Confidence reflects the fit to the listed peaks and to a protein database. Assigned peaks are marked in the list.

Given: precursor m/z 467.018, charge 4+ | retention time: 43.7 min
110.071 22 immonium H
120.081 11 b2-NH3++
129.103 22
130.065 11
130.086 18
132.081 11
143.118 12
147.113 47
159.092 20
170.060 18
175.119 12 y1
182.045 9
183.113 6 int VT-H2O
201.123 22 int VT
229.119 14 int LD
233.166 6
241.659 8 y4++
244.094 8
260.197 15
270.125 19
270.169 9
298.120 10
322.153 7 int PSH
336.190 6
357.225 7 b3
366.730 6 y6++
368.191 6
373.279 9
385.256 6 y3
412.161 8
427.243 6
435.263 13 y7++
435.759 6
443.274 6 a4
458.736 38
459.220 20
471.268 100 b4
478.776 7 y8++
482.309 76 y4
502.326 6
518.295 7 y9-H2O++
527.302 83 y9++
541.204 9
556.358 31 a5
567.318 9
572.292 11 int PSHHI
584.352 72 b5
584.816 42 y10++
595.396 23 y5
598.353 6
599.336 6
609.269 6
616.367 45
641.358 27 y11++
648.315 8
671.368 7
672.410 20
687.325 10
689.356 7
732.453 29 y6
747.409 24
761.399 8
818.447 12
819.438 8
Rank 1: RVTNILDPSHHIPPLR
ID confidence: 99%
Also possible: none found
Modifications: none; Calculated monoisotopic mass: 1864.0431 Da; Share of listed intensity explained: 55%; From protein: Transmembrane 7 superfamily member 3 (Tm7sf3, Q9CRG1); Neutral mass: 1864.043 Da; Order taken from the database: R1-T3, P14-L15

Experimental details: In terms of species, the sample is from Mus musculus. Sample conditions: material: primary myoblasts; genotype: floxed control (Tnf flox); time: 2 days differentiation; extract: cytoplasmic protein fraction. The peptides result from digestion with trypsin. The spectra come from Orbitrap Exploris 480, and fragmentation was by HCD.